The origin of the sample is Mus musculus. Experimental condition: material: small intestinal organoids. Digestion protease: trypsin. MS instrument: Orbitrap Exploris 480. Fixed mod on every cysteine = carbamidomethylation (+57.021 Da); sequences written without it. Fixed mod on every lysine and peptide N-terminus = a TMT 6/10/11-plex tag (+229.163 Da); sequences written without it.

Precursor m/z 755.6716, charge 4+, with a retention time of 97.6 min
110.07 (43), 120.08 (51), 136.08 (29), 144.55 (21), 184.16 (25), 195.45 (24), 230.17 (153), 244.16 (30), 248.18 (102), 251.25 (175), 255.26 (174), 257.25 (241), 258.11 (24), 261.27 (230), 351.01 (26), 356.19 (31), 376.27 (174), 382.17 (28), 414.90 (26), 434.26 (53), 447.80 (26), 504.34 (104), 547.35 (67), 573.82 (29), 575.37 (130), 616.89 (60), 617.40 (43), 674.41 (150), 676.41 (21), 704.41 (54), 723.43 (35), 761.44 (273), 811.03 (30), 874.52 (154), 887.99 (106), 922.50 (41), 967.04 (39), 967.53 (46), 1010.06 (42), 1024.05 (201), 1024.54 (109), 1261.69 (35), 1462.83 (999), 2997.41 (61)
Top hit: GFIQSLKDDPSQSANVLGEAQK (confident)
PTMs: only the fixed ones
Calculated mass: 3018.6594 Da
Mass error: -0.7 ppm
Bond coverage: 13 of 21
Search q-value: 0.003
Protein's organism: Staphylococcus aureus
Precursor neutral mass: 3018.657 Da
Specificity: one end was not made by the enzyme
Residues whose order the peaks leave open: G1-F2, Q4-K7, P10-Q12, S13-N15
Labelled peaks: 120.08 [imm. F], 230.17 [intact tag], 244.16 [y2-NH3^2], 376.27 [y1], 434.26 [b2], 504.34 [y2], 547.35 [b3], 575.37 [y3], 616.89 [b7^2], 674.41 [b8^2], 704.41 [y4], 761.44 [y5], 874.52 [y6], 887.99 [b12^2], 922.50 [b13-H2O^2], 1024.05 [b15^2], 1462.83 [b9]